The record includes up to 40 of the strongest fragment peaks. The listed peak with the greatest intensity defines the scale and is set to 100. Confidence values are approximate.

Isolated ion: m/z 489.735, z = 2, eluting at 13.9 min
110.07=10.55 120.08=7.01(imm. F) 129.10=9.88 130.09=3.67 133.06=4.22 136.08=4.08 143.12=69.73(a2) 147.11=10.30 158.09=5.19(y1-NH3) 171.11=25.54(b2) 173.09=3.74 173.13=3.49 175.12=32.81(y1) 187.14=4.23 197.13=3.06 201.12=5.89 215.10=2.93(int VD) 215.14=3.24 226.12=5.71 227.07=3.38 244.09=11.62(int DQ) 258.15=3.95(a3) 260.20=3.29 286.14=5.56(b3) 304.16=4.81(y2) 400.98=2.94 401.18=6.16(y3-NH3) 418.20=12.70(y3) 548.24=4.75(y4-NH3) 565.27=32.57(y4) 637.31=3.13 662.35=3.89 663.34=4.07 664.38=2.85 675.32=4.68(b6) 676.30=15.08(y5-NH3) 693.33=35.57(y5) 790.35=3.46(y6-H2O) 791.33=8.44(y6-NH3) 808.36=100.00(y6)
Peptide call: AVDQFNER
Probability: 99%
Mods: none | Molecular formula: C41H63N13O15 | Theoretical neutral mass: 977.4567 Da | Share of listed intensity explained: 80% | Residues the ladder does not order: A1-V2

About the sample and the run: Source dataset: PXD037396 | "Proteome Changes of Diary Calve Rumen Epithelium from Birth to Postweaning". Sample origin: Bos taurus. Experimental condition: strain: Holstein; material: rumen epithelium. The peptides come from proteins digested with trypsin. The instrument in this experiment was Q Exactive HF; ions were fragmented by HCD.